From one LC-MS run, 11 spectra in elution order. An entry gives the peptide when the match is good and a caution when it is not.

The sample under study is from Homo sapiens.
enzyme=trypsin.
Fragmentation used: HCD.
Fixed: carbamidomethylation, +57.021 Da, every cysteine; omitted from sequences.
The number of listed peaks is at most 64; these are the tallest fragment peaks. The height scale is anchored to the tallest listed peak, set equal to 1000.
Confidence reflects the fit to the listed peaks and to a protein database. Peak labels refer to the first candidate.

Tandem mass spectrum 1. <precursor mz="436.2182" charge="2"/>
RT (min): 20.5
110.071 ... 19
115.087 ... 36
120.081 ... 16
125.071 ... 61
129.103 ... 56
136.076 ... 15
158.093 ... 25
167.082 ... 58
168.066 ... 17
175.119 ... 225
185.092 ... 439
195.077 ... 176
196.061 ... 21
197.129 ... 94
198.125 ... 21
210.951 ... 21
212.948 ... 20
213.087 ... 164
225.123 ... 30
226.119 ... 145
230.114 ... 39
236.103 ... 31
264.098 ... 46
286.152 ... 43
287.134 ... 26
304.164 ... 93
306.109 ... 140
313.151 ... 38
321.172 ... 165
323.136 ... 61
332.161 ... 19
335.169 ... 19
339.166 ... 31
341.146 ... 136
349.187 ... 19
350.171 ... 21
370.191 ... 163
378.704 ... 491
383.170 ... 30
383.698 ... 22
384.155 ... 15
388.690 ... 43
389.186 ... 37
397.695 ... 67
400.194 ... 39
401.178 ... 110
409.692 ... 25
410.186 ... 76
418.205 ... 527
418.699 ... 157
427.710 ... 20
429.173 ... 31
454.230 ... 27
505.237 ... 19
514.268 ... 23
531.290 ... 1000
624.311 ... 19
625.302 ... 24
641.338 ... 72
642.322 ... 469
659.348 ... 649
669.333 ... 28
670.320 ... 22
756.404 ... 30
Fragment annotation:
y1-17	158.09
y1	175.12
a2	185.09
b2-18	195.08
internal PQ-28	198.13
b2	213.09
internal PQ	226.12
y2-18	286.15
y2-17	287.13
y2	304.16
a3	313.15
y5-18^2	321.17
b3-18	323.14
b3	341.15
y6-17^2	370.19
y6^2	378.70
y3-18	400.19
y3-17	401.18
y3	418.21
b4	454.23
y4-17	514.27
y4	531.29
y5-18	641.34
y5-17	642.32
y5	659.35
y6	756.40
Putative IDs: {"DPQLNER": "99%"}

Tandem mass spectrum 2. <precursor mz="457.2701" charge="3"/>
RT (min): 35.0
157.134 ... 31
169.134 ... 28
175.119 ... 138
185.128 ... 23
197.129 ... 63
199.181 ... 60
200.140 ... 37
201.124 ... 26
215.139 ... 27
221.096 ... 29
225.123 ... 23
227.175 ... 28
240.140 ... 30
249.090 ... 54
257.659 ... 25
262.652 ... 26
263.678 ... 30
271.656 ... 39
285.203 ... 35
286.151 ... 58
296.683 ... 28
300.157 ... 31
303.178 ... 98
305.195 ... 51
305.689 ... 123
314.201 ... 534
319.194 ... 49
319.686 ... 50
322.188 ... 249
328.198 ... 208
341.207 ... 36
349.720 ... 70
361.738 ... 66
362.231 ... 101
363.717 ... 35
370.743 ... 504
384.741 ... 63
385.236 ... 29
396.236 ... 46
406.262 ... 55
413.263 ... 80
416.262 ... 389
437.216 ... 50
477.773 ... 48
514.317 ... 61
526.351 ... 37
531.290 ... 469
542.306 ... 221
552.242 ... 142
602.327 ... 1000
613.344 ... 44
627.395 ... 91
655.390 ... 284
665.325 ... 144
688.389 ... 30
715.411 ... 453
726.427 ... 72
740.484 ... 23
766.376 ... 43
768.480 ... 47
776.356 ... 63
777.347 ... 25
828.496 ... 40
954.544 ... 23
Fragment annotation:
internal LA-28	157.13
y1	175.12
internal LA	185.13
internal LL-28	199.18
internal LL	227.18
b4-18^2	262.65
b4^2	271.66
b2	285.20
y2-17	286.15
internal LAD	300.16
y2	303.18
b5-18^2	319.19
b5-17^2	319.69
b5^2	328.20
b6^2	384.74
b3-17	396.24
b3	413.26
y3	416.26
b8^2	477.77
y4	531.29
b4	542.31
y5	602.33
a5	627.40
b5	655.39
y6	715.41
a6	740.48
b6	768.48
y7	828.50
b8	954.54
Putative IDs: {"RKQELLADIQR": "99%"}

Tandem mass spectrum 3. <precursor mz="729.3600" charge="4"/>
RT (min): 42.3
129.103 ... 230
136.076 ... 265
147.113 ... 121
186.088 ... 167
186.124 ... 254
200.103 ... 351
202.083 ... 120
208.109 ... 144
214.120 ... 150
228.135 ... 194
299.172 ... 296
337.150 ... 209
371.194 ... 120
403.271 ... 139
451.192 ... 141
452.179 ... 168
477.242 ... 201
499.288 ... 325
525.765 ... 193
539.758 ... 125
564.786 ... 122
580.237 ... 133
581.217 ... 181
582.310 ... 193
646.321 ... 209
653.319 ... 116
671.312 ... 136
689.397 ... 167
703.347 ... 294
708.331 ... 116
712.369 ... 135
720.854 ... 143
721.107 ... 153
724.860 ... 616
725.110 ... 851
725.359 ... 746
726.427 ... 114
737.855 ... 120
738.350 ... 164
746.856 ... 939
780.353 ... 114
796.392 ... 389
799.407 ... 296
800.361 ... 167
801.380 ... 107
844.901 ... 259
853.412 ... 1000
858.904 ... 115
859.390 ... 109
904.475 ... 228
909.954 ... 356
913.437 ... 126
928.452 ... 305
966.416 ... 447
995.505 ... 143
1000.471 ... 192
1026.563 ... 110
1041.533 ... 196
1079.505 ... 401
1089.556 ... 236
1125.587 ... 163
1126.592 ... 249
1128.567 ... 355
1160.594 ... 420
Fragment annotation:
y1-18	129.10
imm(Y)	136.08
y1	147.11
internal NV-28	186.12
internal SN	202.08
b2-18	208.11
internal NV	214.12
internal IN	228.14
b3-17	337.15
internal AEGL	371.19
y3	403.27
b4-18	451.19
b4-17	452.18
b10-18^2	539.76
y10^2	564.79
b5-18	580.24
b5-17	581.22
y11^2	646.32
y12^2	703.35
b6-18	708.33
y6	712.37
precursor-18^4	724.86
precursor-17^4	725.11
precursor-17^4 M+1	725.36
y13-18^2	737.86
y13-17^2	738.35
y13^2	746.86
b7-17	780.35
y14^2	796.39
y7	799.41
y15-17^2	844.90
y15^2	853.41
y16^2	909.95
y8	928.45
b9-17	966.42
y9	1041.53
b10-17	1079.51
y10	1128.57
Putative IDs: {"QPQDEKAEGLINVSNYSLESGHDQKK": "99%"}

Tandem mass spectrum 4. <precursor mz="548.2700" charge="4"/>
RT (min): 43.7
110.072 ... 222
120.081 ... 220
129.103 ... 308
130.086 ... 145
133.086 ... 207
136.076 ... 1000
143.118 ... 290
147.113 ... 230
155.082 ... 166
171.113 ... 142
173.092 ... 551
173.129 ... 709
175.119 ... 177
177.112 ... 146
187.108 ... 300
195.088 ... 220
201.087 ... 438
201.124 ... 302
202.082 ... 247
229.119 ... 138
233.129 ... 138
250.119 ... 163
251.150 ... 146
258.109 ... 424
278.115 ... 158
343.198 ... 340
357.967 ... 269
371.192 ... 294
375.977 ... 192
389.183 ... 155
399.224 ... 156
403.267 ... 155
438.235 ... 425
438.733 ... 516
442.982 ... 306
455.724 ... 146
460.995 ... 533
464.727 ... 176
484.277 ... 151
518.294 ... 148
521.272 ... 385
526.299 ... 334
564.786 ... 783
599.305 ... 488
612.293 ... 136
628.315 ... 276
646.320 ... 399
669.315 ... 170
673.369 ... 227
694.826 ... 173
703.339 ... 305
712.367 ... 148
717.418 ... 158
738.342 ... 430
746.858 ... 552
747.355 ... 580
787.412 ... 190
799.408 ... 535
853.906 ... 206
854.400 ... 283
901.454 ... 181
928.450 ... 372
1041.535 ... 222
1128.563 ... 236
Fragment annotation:
imm(H)	110.07
y1-18	129.10
y1-17	130.09
imm(Y)	136.08
internal GL-28	143.12
y1	147.11
internal GL	171.11
a2	173.09
internal SL-28	173.13
internal VS	187.11
internal GH	195.09
b2	201.09
internal SL	201.12
internal SN	202.08
internal IN(+0.98)	229.12
internal NY-28	250.12
b3	258.11
internal NY	278.12
a4	343.20
b4	371.19
internal GLIN(+0.98)	399.22
y3	403.27
y8-18^2	455.72
y8^2	464.73
b5	484.28
y4	518.29
y9^2	521.27
y10^2	564.79
b6	599.31
y11^2	646.32
y12-17^2	694.83
y12^2	703.34
y13-17^2	738.34
y13^2	746.86
y13^2 M+1	747.36
y7	799.41
y15^2	853.91
y15^2 M+1	854.40
y8	928.45
y9	1041.54
y10	1128.56
Putative IDs: {"AEGLIN(+0.98)VSNYSLESGHDQKK": "90%"}

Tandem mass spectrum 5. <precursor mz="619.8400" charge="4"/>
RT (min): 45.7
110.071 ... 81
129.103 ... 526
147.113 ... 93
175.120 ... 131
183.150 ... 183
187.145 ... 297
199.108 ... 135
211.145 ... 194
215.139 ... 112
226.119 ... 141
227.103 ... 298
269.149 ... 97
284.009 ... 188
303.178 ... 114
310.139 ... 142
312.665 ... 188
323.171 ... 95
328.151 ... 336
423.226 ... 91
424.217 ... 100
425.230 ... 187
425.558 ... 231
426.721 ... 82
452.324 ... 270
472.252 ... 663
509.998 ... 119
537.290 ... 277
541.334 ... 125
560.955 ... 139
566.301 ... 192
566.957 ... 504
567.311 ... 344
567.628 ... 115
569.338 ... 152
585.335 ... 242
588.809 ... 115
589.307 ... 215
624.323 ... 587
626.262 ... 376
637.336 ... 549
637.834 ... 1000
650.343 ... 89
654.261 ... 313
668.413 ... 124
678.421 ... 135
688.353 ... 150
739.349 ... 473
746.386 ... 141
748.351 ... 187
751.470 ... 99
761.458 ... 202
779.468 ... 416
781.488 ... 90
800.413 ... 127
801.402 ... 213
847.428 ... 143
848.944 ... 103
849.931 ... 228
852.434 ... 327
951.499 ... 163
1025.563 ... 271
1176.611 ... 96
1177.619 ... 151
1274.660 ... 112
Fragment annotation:
imm(H)	110.07
y1	175.12
y4^2	269.15
y2	303.18
internal PET-18	310.14
y5^2	312.67
internal PPQ	323.17
internal PET	328.15
internal TPPQ	424.22
y11^3	425.23
y7^2	426.72
b4	452.32
y4	537.29
y15^3	566.30
y10^2	588.81
y10^2 M+1	589.31
y5	624.32
y11^2	637.34
y11^2 M+1	637.83
b6	678.42
y6	739.35
a7	751.47
b7-18	761.46
b7	779.47
y14^2	800.41
y15^2	848.94
y7	852.43
y8	951.50
y10	1176.61
y10 M+1	1177.62
Putative IDs: {"KIPIPETPPQTPPQVLDSPHQR selected as M+1": "90%"}

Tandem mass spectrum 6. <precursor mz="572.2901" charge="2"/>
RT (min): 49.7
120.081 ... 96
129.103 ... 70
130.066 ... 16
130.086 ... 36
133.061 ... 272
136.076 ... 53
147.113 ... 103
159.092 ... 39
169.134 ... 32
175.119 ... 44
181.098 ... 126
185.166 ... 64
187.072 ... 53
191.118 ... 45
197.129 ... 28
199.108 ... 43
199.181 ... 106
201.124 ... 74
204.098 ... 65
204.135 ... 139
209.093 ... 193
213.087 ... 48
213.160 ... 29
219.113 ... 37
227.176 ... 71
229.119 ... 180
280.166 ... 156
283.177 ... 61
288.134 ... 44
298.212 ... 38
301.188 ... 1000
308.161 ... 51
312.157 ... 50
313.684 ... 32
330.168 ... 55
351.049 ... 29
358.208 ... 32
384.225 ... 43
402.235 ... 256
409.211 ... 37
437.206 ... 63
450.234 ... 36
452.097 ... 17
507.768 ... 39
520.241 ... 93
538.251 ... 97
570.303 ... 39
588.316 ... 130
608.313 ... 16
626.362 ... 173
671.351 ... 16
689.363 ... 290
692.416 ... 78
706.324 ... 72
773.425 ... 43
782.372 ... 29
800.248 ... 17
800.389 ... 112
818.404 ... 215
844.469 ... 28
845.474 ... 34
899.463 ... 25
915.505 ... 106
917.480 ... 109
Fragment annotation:
y1-18	129.10
y1-17	130.09
y1	147.11
imm(W)	159.09
internal PV-28	169.13
internal PV	197.13
a2	199.11
internal VE-28	201.12
y2	204.14
b2-18	209.09
internal VE	229.12
y3-18	283.18
internal TW	288.13
y3	301.19
b3-18	308.16
internal VET-18	312.16
internal VET	330.17
y4-18	384.23
y4	402.24
b4-18	437.21
y8-18^2	450.23
y9^2	507.77
b5-18	538.25
y5-18	570.30
y5	588.32
y6-18	671.35
y6	689.36
y7-18	800.39
y7	818.40
y8-18	899.46
y8	917.48
Putative IDs: {"EPVETWTPGK": "99%"}

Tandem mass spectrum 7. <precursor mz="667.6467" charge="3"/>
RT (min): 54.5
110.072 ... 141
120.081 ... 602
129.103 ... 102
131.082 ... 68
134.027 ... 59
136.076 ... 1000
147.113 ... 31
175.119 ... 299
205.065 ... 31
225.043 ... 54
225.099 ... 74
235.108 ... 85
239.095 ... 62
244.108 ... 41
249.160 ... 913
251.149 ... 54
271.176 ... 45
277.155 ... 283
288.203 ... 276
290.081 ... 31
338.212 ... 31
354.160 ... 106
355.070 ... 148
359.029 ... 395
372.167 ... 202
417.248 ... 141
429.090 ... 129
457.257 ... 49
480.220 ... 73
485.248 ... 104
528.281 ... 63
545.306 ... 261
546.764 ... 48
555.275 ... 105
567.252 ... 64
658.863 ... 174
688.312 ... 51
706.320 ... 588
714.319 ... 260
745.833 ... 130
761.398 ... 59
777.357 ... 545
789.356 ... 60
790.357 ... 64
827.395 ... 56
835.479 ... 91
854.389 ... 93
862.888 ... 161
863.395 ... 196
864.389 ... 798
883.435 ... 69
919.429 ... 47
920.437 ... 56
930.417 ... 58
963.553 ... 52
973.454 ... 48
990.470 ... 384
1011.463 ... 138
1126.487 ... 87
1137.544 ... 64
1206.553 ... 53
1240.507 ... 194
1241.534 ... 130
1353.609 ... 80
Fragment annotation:
imm(H)	110.07
imm(F)	120.08
imm(Y)	136.08
y1	175.12
internal SH	225.10
internal FS	235.11
a2	249.16
internal HL	251.15
y2-17	271.18
b2	277.16
y2	288.20
internal CQ(+0.98)	290.08
internal FSH-18	354.16
internal FSH	372.17
y3	417.25
internal HLND	480.22
internal LFSH	485.25
y4-18	528.28
y5-18	688.31
y5	706.32
y12^2	745.83
b6	761.40
y6	777.36
y13^2	789.36
y14^2	862.89
y14^2 M+1	863.40
y7	864.39
y15^2	919.43
b8-17	973.45
b8	990.47
y8	1011.46
y9	1126.49
b9	1137.54
b10-18	1206.55
y11	1353.61
Putative IDs: {"YLFSHLNDFSACQ(+0.98)EIR": "99%"}

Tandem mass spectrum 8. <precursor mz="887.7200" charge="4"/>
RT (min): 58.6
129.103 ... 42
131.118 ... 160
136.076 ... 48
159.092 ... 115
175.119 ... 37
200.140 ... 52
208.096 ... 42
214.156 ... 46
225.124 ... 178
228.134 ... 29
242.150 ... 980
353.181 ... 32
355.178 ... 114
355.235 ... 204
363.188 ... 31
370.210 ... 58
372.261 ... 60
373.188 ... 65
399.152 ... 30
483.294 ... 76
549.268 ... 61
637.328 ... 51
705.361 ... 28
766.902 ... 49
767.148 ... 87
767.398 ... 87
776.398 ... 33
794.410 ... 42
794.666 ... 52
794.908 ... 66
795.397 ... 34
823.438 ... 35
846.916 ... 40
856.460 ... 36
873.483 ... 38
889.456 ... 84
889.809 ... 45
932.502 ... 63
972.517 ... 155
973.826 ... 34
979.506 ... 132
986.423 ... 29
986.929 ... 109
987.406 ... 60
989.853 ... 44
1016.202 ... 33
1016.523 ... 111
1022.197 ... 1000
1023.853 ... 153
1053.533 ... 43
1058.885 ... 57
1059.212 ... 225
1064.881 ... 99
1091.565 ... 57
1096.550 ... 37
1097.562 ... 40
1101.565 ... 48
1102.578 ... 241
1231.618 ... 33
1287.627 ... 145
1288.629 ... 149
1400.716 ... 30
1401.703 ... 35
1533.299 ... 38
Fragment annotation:
y1-18	129.10
imm(W)	159.09
internal VQ-28	200.14
a2	214.16
b2-17	225.12
internal VQ	228.13
b2	242.15
b3	355.24
internal QIQ	370.21
internal PGDE	399.15
b4	483.29
y10^2	637.33
y20^3	823.44
y21^3	856.46
y7	873.48
y23^3	932.50
y25^3	989.85
y26^3	1022.20
y27^3	1064.88
y28^3	1102.58
Putative IDs: {"LQIQPGDEVVQINEQVVVREERDMVGWPRK selected as M+1": "70%", "LQIQPGDEVVQIN(+0.98)EQVVVREERDMVGWPRK": "5%", "LQIQPGDEVVQ(+0.98)INEQVVVREERDMVGWPRK": "5%", "LQIQPGDEVVQINEQ(+0.98)VVVREERDMVGWPRK": "5%"}

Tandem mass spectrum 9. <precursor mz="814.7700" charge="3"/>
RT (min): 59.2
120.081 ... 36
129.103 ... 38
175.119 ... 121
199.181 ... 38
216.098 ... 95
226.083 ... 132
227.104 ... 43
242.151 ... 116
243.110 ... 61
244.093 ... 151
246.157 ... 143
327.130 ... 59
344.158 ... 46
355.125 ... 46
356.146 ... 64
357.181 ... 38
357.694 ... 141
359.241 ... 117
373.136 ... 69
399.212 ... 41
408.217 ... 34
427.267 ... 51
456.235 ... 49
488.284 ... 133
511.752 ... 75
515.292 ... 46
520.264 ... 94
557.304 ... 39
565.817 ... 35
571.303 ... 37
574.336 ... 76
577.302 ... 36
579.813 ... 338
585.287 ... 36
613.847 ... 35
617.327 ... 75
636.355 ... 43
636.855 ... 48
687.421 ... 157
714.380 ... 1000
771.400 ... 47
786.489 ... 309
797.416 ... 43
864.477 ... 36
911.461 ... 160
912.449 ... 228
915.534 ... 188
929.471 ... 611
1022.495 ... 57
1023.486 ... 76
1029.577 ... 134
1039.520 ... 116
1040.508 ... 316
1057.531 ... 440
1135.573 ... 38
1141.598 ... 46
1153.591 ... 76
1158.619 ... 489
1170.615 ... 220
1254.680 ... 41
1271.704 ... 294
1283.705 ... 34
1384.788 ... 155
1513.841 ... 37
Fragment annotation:
imm(F)	120.08
y1	175.12
internal NT	216.10
internal EN-18	226.08
internal PE	227.10
internal IQ	242.15
internal QN	243.11
internal EN	244.09
y2	246.16
internal QNT	344.16
internal ENE-18	355.13
internal PEE	356.15
internal NEL	357.18
y6^2	357.69
y3	359.24
internal ENE	373.14
y7-18^2	399.21
y7^2	408.22
b4	427.27
y8-18^2	456.24
y4	488.28
b9^2	515.29
y9-18^2	520.26
b5-17	557.30
b10-17^2	571.30
b5	574.34
y10-17^2	577.30
b10^2	579.81
y5	617.33
b11^2	636.36
b11^2 M+1	636.86
b6	687.42
y6	714.38
b7	786.49
y7-18	797.42
b15^2	864.48
y8-18	911.46
y8-17	912.45
b8	915.53
y8	929.47
b9	1029.58
y9-18	1039.52
y9-17	1040.51
y9	1057.53
b10-17	1141.60
y10-17	1153.59
b10	1158.62
y10	1170.62
b11-17	1254.68
b11	1271.70
y11	1283.71
b12	1384.79
Putative IDs: {"KGIQFLVENELLQNTPEEIAR selected as M+1": "90%"}

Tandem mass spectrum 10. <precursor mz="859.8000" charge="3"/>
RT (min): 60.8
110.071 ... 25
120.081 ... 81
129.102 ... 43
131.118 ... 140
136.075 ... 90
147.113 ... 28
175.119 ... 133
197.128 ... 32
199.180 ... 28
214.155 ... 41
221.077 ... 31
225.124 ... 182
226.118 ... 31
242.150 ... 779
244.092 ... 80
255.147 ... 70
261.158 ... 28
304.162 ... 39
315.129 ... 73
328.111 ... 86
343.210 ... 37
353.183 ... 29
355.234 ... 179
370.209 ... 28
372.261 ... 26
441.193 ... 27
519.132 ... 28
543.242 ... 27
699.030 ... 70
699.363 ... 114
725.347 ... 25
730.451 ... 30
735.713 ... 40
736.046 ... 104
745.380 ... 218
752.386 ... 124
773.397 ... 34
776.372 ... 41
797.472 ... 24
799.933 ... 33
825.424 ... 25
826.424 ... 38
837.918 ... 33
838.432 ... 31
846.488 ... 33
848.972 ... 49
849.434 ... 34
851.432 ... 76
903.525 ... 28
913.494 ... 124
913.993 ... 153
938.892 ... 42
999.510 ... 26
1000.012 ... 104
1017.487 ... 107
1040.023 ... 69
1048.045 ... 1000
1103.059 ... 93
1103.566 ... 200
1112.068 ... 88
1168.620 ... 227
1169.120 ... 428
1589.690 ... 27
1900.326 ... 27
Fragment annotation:
y1	175.12
a2	214.16
b2-17	225.12
internal QP	226.12
b2	242.15
internal NE	244.09
y2	304.16
b3	355.23
internal QIQ	370.21
b7	752.39
y14^2	848.97
y15^2	913.49
y15^2 M+1	913.99
y17^2	999.51
y18^2	1048.05
y19-18^2	1103.06
y19-17^2	1103.57
y19^2	1112.07
y20^2	1168.62
y20^2 M+1	1169.12
Putative IDs: {"LQIQPGDEVVQINEQVVVREER": "90%"}

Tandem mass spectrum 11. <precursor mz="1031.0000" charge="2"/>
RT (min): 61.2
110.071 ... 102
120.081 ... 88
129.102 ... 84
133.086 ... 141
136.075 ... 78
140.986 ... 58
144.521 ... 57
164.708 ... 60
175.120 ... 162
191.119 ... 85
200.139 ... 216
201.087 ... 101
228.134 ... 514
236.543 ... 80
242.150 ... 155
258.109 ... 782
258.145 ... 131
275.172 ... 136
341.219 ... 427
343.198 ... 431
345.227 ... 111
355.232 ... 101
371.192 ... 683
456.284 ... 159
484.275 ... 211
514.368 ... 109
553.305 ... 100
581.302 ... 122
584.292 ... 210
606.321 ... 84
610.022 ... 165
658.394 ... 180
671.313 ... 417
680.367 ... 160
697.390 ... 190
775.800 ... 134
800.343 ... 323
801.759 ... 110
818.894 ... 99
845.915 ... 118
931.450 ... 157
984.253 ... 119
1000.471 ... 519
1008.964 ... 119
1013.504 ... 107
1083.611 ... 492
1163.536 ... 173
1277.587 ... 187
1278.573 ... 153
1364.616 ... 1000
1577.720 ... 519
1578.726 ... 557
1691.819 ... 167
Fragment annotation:
imm(H)	110.07
y1-18	129.10
imm(Y)	136.08
internal IN-28	200.14
b2	201.09
internal IN	228.13
b3	258.11
y2-17	258.15
y2	275.17
internal LIN	341.22
a4	343.20
b4	371.19
a5	456.28
b5	484.28
y6	671.31
b7-17	680.37
b7	697.39
y15^2	845.92
y9	1000.47
y10	1163.54
y11	1277.59
y12	1364.62
y14	1577.72
y14 M+1	1578.73
Putative IDs: {"AEGLINVSNYSLESGHDQK": "99%"}